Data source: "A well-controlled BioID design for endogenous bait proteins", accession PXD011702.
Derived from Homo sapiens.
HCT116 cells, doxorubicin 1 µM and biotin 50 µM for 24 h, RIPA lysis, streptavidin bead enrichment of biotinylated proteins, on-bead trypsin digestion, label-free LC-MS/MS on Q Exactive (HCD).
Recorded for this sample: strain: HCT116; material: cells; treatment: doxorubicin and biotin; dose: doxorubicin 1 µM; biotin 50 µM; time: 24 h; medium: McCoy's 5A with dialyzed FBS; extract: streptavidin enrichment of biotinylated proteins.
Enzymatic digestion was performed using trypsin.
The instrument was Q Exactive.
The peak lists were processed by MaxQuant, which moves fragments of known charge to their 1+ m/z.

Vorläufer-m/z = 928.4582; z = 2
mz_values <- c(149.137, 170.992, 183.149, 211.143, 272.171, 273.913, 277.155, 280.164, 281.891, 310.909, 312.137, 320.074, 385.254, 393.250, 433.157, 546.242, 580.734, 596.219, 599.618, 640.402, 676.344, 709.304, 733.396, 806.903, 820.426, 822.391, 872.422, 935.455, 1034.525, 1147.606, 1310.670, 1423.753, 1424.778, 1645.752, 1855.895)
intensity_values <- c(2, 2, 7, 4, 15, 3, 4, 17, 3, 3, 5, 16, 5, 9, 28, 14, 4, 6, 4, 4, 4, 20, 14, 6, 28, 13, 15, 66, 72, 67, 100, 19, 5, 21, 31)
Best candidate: LPC(+119.00)IYLVDSGGAYLPR
ID confidence: 90%
Could also be: none
Mods: cysteinylation on C3; Molecular formula: C83H130N20O24S2; Calculated mass: 1854.9008 Da; Mass error: +0.5 ppm; Matched intensity: 86%; Bonds covered: 10 of 15; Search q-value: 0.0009; Observed mass: 1854.902 Da
Fragment matches: y12 at 1310.670, y10 at 1034.525, y11 at 1147.606, y9 at 935.455, precursor at 1855.895, y8 at 820.426, b3 at 433.157, y14 at 1645.752, b5 at 709.304, y13 at 1423.753, internal PC(+119.00) at 320.074, y2 at 272.171, b4 at 546.242, y7 at 733.396, b6 at 822.391, a2 at 183.149, internal PC(+119.00)IY at 596.219, y3 at 385.254, internal IY at 277.155, b2 at 211.143